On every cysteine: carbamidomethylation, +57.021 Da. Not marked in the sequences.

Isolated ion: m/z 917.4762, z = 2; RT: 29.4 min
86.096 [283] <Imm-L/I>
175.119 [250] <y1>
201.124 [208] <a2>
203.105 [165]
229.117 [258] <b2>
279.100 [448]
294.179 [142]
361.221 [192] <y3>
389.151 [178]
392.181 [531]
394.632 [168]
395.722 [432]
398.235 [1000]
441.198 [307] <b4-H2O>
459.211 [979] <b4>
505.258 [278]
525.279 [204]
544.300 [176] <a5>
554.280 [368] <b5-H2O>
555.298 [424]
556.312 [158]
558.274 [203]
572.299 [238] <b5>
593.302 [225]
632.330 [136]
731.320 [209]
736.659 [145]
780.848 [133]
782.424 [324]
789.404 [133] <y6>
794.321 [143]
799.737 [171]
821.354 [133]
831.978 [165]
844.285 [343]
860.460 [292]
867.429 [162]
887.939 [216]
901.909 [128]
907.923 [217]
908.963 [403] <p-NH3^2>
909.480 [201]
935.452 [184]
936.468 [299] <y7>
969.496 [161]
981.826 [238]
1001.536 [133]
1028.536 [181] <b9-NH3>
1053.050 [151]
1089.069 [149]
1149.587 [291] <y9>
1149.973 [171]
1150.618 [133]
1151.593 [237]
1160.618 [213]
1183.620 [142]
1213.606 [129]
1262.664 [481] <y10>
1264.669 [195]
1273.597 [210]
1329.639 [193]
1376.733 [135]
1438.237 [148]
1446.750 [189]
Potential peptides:
* DLETIINVFHQYSVR (95%)
Mods: none; Theoretical neutral mass: 1832.9421 Da; Error: -2.3 ppm; Bonds covered: 8 of 14

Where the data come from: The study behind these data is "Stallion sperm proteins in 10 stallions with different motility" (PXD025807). Organism: Equus caballus. Recorded for this sample: material: spermatozoa; method: reversed-phase UHPLC, positive ESI, Q-TOF, auto MS/MS, label-free. Cleavage enzyme: trypsin. For these spectra the fragmentation method was CID.